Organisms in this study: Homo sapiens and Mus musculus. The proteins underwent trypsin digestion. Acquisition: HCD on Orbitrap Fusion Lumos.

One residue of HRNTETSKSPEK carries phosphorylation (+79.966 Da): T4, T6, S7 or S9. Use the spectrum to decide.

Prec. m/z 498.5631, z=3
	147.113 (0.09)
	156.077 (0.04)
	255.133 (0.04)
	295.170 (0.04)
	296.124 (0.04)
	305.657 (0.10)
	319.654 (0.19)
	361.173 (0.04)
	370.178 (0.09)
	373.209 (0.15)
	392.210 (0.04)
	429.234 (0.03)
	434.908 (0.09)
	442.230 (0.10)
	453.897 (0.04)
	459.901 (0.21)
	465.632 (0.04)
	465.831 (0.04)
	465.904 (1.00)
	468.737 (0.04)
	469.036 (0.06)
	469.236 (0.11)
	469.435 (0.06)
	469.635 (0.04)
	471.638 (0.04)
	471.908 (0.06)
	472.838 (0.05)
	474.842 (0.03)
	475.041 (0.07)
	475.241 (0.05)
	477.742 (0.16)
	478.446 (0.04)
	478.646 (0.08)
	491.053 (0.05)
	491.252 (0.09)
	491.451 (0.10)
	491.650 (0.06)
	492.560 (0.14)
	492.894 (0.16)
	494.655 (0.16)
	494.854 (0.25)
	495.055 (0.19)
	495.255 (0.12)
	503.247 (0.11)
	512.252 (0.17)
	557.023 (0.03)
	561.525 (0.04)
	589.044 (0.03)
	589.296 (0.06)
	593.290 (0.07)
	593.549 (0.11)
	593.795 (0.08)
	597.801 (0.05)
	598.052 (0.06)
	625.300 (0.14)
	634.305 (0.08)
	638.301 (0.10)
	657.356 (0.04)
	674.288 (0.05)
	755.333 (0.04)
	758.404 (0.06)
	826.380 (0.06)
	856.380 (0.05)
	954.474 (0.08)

The site is S9: HRNTETSKS[Phospho]PEK. The modification must be on S9, not on S7, to fit b8(2+) at 477.742, b7 at 826.380 and b8 at 954.474. The modification must be on S9, not on T6, to fit b6(2+) at 370.178, b8(2+) at 477.742 and b8 at 954.474. Agreement with b5(2+) at 319.654, b8(2+) at 477.742 and b5 at 638.301 is found for S9 but not for T4.

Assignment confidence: confident, 99%
Peak assignments:
147.113 y1
255.133 b4(2+)
319.654 b5(2+)
361.173 b6-H2O(2+)
370.178 b6(2+)
373.209 y3
442.230 y4-H3PO4
465.904 precursor-H3PO4(3+)
468.737 b8-H2O(2+)
477.742 b8(2+)
491.252 b4-H2O
492.560 precursor-H2O(3+)
492.894 precursor-H2O(3+) M+1
512.252 b9-H3PO4(2+)
625.300 b11-H3PO4(2+)
638.301 b5
657.356 y6-H3PO4
674.288 b11(2+)
755.333 y6
758.404 y7-H3PO4
826.380 b7
856.380 y7
954.474 b8